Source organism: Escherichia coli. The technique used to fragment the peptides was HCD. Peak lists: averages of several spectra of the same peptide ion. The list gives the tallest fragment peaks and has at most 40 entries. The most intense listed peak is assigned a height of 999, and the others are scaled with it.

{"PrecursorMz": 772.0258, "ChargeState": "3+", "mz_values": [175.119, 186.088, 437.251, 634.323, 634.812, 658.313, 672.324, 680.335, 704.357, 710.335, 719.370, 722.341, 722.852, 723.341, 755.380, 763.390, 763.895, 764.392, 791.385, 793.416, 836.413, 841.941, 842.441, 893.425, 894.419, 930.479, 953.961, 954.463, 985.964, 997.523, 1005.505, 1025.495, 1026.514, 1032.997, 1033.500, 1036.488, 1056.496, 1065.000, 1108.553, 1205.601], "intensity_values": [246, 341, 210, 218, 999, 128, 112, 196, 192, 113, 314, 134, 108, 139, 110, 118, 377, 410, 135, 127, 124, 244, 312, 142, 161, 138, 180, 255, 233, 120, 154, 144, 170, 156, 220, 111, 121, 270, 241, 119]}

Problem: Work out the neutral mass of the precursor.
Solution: Neutral mass: 2313.056 Da; formula: (m/z − 1.00728) × 3.

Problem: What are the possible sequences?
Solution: NAGTGQDNLTHQM(ox)HLQETFR
How sure: 0.99

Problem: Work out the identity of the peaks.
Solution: 175.119 y1, 186.088 b2, 680.335 y5, 710.335 y18 3+, 722.341 y11 2+, 722.852 y11 2+ isotope, 723.341 y11 2+ 2nd isotope, 793.416 y6, 893.425 y14 2+, 930.479 y7, 953.961 y16-CH4SO 2+, 954.463 y16-CH4SO 2+ isotope, 985.964 y16 2+, 1032.997 y18-CH4SO 2+, 1033.500 y18-CH4SO 2+ isotope, 1036.488 y17 2+, 1056.496 y18-NH3 2+, 1065.000 y18 2+